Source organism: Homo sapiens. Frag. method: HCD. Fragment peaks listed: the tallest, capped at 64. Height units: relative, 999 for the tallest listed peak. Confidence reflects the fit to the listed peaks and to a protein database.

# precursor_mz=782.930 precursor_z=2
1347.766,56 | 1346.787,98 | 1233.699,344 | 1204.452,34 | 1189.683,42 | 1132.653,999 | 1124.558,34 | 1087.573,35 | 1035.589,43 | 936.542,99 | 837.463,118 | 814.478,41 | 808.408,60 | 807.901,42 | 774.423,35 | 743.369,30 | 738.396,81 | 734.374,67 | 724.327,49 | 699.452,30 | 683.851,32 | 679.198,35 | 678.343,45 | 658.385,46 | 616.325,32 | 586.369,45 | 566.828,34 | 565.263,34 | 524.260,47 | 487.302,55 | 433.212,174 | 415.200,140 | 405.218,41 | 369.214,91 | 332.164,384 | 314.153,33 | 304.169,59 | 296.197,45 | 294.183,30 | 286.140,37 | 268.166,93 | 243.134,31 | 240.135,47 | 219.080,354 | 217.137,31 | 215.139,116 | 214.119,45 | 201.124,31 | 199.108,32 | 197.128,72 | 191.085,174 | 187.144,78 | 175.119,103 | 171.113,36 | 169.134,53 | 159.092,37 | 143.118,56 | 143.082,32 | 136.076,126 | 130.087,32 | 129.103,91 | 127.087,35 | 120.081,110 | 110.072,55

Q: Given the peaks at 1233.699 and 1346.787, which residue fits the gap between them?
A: Difference 113.088, in line with leucine or isoleucine (L/I) (residue mass 113.084).

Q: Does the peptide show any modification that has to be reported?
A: Yes. What should be reported: oxidation on M1.

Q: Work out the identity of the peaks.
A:
- y1, 175.12
- y3, 524.26
- y5, 738.40
- y6, 837.46
- y8, 1035.59
- y9, 1132.65
- y9²⁺, 566.83
- y10, 1233.70
- y11, 1346.79
- b2, 219.08
- b3, 332.16
- b4, 433.21
- b3-CH4SO, 268.17
- b3-H2O, 314.15
- b4-CH4SO, 369.21
- b4-H2O, 415.20
- a2, 191.09
- a3, 304.17
- a4, 405.22
- precursor-NH3²⁺, 774.42
- int. PV-CO, 169.13
- int. TP-CO, 171.11
- int. LT-CO, 187.14
- int. PV, 197.13
- int. TP, 199.11
- int. VT, 201.12
- int. LT, 215.14
- int. PVV, 296.20
- imm(Y), 136.08
- imm(W), 159.09

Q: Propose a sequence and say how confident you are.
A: M[Oxidation]ALTPVVVTLWYR, 0.99

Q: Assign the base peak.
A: The peak at m/z 1132.653 is y9: the last 9 residues (PVVVTLWYR), charge 1+.

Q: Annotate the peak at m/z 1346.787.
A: What appears at m/z 1346.787 is y11, namely the last 11 residues (LTPVVVTLWYR), charge 1+.

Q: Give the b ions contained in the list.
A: b2, b3 and b4.